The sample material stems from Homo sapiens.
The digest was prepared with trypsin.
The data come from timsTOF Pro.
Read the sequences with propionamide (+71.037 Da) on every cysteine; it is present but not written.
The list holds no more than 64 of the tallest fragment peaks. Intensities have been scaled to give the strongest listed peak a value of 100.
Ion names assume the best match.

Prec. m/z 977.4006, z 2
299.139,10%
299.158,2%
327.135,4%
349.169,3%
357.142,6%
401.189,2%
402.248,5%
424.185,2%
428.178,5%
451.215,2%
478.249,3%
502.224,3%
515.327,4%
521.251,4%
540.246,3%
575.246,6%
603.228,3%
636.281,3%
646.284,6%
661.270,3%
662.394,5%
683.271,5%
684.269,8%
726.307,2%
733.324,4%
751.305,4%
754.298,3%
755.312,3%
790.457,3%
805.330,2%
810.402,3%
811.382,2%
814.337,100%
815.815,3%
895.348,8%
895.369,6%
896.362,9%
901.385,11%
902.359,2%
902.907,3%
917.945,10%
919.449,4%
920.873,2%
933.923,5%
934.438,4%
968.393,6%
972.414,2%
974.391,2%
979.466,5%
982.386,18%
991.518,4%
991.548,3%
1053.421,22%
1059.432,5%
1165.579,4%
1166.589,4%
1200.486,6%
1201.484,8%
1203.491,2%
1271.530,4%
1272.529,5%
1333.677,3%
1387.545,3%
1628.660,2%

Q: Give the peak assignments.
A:
349.169	y2 +CR
521.251	y4 +AT
636.281	y5 +D
751.305	y6 +D
895.348	y8 +GS
982.386	y9 +S
1053.421	y10 +A
1200.486	y11 +F
1271.530	y12 +A
814.337	y16++
327.135	b2 +YY
424.185	b3 +P
683.271	b6 +SGD
754.298	b7 +A
901.385	b8 +F
972.414	b9 +A
1059.432	b10 +S
1203.491	b12 +GS
805.330	y16-H2O++
299.139	a2
726.307	a7
968.393	prec-H2O++
357.142	int(PSGD)
428.178	int(PSGDA)
575.246	int(PSGDAF)
1201.484	y11 isotope
1272.529	y12 isotope

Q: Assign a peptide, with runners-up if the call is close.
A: {"YYPSGDAFASGSDDATCR": "99%"}

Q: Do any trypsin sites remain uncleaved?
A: Missed cleavages: none.

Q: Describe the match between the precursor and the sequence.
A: With a calculated m/z of 977.3996, the error comes to +1.0 ppm.